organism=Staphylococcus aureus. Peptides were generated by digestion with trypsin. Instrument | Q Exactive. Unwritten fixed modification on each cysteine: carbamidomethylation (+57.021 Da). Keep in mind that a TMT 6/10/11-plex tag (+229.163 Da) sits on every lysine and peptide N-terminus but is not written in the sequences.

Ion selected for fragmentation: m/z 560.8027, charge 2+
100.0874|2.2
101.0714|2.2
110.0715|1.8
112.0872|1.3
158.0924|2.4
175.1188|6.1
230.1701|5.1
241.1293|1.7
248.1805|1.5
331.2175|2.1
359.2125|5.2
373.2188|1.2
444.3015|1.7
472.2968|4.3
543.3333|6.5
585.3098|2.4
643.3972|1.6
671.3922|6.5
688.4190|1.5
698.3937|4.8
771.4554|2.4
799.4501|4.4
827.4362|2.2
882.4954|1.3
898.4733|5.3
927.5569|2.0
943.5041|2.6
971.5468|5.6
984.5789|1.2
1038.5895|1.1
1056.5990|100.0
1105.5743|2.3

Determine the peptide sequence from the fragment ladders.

Given a precursor m/z of 560.8027 and a charge of 2+, the neutral mass equals 1119.591 Da.

b series from the N-terminal end, starting value H+ (1.007):
b1 359.2125: +358.2052 = E with the terminal +229.16
b2 472.2968: +113.0843 = L/I
b3 543.3333: +71.0365 = A
b4 671.3922: +128.0589 = Q
b5 799.4501: +128.0579 = Q
Remaining mass between the last b ion and MH+ - H2O: 303.14 = possibly M(+15.99) + R

From these steps alone: ELAQQ[303.14]. Leu and Ile weigh the same, so both are written L.

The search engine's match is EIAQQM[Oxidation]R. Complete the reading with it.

- M[Oxidation]R: calculated 303.137, observed 303.14
Whole peptide: calculated 1119.591 Da, measured 1119.591.

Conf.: 0.99
Assigned peaks: 101.0714 = immonium Q | 112.0872 = immonium R-NH3 | 158.0924 = y1-NH3 | 175.1188 = y1 | 230.1701 = tag ion | 331.2175 = a1 | 359.2125 = b1 | 444.3015 = a2 | 472.2968 = b2 | 543.3333 = b3 | 585.3098 = y5-CH4SO | 643.3972 = a4 | 671.3922 = b4 | 698.3937 = y6-CH4SO | 771.4554 = a5 | 799.4501 = b5